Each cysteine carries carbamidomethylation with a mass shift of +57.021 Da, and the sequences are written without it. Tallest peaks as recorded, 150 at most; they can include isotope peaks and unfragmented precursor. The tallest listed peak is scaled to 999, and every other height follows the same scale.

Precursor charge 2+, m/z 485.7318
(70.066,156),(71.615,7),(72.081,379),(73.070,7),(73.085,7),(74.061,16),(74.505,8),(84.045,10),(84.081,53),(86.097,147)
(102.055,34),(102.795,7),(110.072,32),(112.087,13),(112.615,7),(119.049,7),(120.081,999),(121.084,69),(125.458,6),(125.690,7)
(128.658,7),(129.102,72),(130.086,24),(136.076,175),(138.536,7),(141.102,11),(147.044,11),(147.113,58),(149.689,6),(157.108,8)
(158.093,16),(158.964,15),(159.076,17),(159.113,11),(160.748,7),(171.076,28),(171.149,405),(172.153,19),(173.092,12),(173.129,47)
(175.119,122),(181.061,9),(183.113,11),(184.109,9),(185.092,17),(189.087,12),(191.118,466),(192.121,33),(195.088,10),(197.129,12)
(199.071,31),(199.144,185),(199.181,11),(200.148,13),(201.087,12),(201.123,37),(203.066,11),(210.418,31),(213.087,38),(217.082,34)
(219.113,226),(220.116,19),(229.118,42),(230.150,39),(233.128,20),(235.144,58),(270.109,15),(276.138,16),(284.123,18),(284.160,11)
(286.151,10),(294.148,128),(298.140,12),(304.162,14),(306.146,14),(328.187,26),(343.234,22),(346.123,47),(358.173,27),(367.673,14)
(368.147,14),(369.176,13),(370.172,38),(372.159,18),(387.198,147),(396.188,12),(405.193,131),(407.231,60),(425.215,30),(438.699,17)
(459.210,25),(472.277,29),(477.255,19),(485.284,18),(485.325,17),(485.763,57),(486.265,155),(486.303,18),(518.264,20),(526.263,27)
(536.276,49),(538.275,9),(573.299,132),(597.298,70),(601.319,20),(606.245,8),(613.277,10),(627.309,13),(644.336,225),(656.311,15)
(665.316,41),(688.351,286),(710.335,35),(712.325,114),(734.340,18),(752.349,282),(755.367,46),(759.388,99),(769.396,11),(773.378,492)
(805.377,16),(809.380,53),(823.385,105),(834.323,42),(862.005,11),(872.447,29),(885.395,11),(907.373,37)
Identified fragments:
| m/z | ion |
|---|---|
| 120.081 | Imm-F |
| 191.118 | a2 |
| 688.351 | y6-CH4SO |
| 752.349 | y6 |
| 219.113 | b2 |
| 86.097 | Imm-L/I |
| 294.148 | y2 |
| 823.385 | y7 |
| 759.388 | y7-CH4SO |
| 129.102 | y1-H2O |
| 121.084 | Imm-F isotope |
| 407.231 | y3 |
| 147.113 | y1 |
| 84.081 | Imm-K-NH3 |
| 536.276 | y4 |
| 346.123 | internal SEE |
| 665.316 | y5 |
| 230.150 | y2-CH4SO |
| 102.055 | Imm-E |
| 192.121 | a2 isotope |
| 472.277 | y4-CH4SO |
| 459.210 | internal SEEI |
| 130.086 | y1-NH3 |
| 343.234 | y3-CH4SO |
| 601.319 | y5-CH4SO |
| 518.264 | y4-H2O |
| 220.116 | b2 isotope |
| 734.340 | y6-H2O |
| 276.138 | y2-H2O |
| 805.377 | y7-H2O |
| 306.146 | b3 |
| 367.673 | y6-H2O++ |
| 84.045 | Imm-E-H2O |
Call: FASEEIM(+15.99)K
Estimated probability: 0.99
PTMs: oxidation on M7; Molecular formula: C42H67N9O15S; Error: +1.4 ppm; Matched intensity: 45%; Bond coverage: 7 of 7; Protein match: Replication factor C small subunit (rfcS, A0A2K5AR24); Organism: Candidatus Nitrosocaldus; Neutral mass: 969.449 Da

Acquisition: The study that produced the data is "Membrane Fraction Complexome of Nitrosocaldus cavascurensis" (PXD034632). Source organism: Candidatus Nitrosocaldus cavascurensis. Sample details: material: cell membrane fraction; medium: freshwater medium with 1 mM ammonium chloride and 1 mM pyruvate; setting: bioreactor batch culture at 68 °C, pH 7.0; extract: n-dodecyl-beta-D-maltoside solubilized membrane proteins, blue-native PAGE gel bands. The digestion used trypsin. Recorded on Q Exactive HF. Fragments with a clear isotope pattern were recalculated as singly charged ions.